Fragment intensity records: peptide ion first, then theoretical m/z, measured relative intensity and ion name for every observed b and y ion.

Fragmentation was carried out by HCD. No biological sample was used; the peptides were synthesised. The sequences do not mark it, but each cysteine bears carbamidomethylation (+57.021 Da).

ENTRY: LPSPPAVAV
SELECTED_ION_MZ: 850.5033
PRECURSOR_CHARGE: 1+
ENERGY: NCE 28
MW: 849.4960
mz, Abundance, ion
211.144, 3, b2
298.176, 2, b3
395.229, 5, b4
456.282, 5, y5
553.334, 100, y6
563.319, 11, b6
640.366, 8, y7
662.387, 34, b7
733.424, 14, b8
737.419, 8, y8
//

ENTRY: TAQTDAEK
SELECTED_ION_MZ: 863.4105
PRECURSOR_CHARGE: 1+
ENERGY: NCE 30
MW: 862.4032
mz, Abundance, ion
147.113, 19, y1
173.092, 17, b2
276.155, 23, y2
301.151, 41, b3
347.193, 87, y3
402.198, 17, b4
462.219, 63, y4
517.225, 39, b5
563.267, 100, y5
588.262, 33, b6
691.326, 43, y6
717.305, 21, b7
762.363, 17, y7
//

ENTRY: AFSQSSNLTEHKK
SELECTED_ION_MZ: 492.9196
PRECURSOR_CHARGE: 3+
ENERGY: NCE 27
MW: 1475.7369
mz, Abundance, ion
147.113, 2, y1
219.113, 13, b2
275.208, 2, y2
306.145, 1, b3
412.267, 2, y3
478.762, 2, y8++
522.278, 13, y9++
541.309, 2, y4
586.307, 7, y10++
629.823, 100, y11++
642.357, 5, y5
703.357, 9, y12++
755.441, 1, y6
869.484, 2, y7
956.516, 3, y8
1043.548, 10, y9
//

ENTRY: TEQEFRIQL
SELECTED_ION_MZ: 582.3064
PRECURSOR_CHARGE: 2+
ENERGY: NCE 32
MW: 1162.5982
mz, Abundance, ion
132.102, 6, y1
231.098, 37, b2
260.160, 4, y2
359.156, 8, b3
373.245, 2, y3
396.188, 3, b6++
488.199, 4, b4
529.346, 15, y4
676.414, 45, y5
791.368, 14, b6
805.457, 54, y6
904.452, 8, b7
933.515, 100, y7
1032.511, 4, b8
1062.558, 4, y8
//

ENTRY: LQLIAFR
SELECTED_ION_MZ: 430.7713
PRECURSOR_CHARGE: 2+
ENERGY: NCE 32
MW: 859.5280
mz, Abundance, ion
175.119, 15, y1
242.150, 40, b2
253.658, 1, y4++
322.187, 6, y2
355.234, 5, b3
393.224, 26, y3
506.309, 39, y4
619.393, 100, y5
747.451, 12, y6
//

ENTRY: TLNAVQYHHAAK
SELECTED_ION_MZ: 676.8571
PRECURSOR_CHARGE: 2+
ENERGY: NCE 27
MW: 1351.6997
mz, Abundance, ion
147.113, 11, y1
215.139, 39, b2
218.150, 16, y2
289.187, 16, y3
329.182, 21, b3
400.219, 38, b4
426.246, 24, y4
499.287, 14, b5
512.770, 8, y9++
563.305, 19, y5
568.286, 10, b10++
569.791, 100, y10++
603.804, 16, b11++
626.333, 8, y11++
726.368, 30, y6
854.427, 57, y7
927.468, 14, b8
953.495, 42, y8
1024.532, 29, y9
1064.527, 9, b9
1135.564, 6, b10
1138.575, 57, y10
//

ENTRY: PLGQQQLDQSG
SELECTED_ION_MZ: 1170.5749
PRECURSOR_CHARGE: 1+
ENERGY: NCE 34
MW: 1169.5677
mz, Abundance, ion
211.144, 45, b2
268.166, 35, b3
291.130, 6, y3
396.224, 100, b4
406.157, 3, y4
519.241, 3, y5
524.283, 74, b5
647.299, 6, y6
652.341, 59, b6
765.425, 24, b7
775.358, 3, y7
880.452, 39, b8
1008.511, 7, b9
1095.543, 3, b10
//

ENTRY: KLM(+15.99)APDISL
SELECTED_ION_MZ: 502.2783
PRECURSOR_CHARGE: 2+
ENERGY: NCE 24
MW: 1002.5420
mz, Abundance, ion
132.102, 41, y1
219.134, 95, y2
332.218, 2, y3
336.673, 2, b6++
389.222, 6, b3
393.215, 4, b7++
436.731, 29, b8++
460.259, 8, b4
544.298, 4, y5
615.335, 4, y6
672.339, 34, b6
785.423, 100, b7
872.455, 45, b8
//